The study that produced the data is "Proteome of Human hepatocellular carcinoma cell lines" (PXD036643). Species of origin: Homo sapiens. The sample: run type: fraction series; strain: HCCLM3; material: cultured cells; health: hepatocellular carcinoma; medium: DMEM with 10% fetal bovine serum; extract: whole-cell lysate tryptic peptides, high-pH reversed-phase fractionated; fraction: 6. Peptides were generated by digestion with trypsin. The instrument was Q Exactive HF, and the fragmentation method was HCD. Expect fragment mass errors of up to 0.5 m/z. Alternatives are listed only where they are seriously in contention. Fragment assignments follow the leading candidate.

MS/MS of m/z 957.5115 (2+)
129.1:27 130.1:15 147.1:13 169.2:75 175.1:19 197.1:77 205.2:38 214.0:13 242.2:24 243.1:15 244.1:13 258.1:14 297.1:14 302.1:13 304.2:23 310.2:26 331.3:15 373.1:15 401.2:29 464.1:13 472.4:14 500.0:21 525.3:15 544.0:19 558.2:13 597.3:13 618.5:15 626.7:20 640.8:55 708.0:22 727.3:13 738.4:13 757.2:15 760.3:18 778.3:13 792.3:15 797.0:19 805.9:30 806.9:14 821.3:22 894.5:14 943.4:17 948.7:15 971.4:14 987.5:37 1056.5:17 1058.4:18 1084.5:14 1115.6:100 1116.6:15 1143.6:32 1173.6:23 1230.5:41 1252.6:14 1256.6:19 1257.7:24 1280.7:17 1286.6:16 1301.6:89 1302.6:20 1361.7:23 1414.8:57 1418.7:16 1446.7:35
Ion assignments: no assignments
Candidates: none found
Measured neutral mass: 1913.008 Da